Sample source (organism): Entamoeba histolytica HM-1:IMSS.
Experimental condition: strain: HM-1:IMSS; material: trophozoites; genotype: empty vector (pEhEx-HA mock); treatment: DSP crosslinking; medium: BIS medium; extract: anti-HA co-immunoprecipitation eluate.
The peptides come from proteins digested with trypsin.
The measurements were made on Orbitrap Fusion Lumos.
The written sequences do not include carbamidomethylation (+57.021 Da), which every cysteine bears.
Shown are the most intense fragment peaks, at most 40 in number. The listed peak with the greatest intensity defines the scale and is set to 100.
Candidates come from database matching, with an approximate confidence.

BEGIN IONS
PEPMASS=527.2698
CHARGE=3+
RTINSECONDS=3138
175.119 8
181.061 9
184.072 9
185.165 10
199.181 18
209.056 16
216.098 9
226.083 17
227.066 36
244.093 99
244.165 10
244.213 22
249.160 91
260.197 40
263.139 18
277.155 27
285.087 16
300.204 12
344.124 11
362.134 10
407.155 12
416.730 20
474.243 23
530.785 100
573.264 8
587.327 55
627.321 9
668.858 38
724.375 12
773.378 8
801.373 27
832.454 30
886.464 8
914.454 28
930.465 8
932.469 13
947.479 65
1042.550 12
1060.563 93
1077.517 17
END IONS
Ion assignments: y2 +LK = 260.197; y7 = 832.454; y7²⁺ = 416.730; y8 +D = 947.479; y8²⁺ = 474.243; y9 +L = 1060.563; y9²⁺ = 530.785; y10²⁺ +I = 587.327; y11²⁺ +Y = 668.858; b2 +DQ = 244.093; b3 +Y = 407.155; y9-H2O = 1042.550; y12-NH3²⁺ = 724.375; b2-H2O = 226.083; b2-NH3 = 227.066; a2 = 216.098; internal YI-CO = 249.160; internal YI = 277.155
Proposed peptide: DQYILDTERGELK [very strong, 99%]
Precursor mass error: -0.9 ppm; Cleavages seen: 6 of 12; Residues whose order the peaks leave open: D1-Q2, T7-E11, L12-K13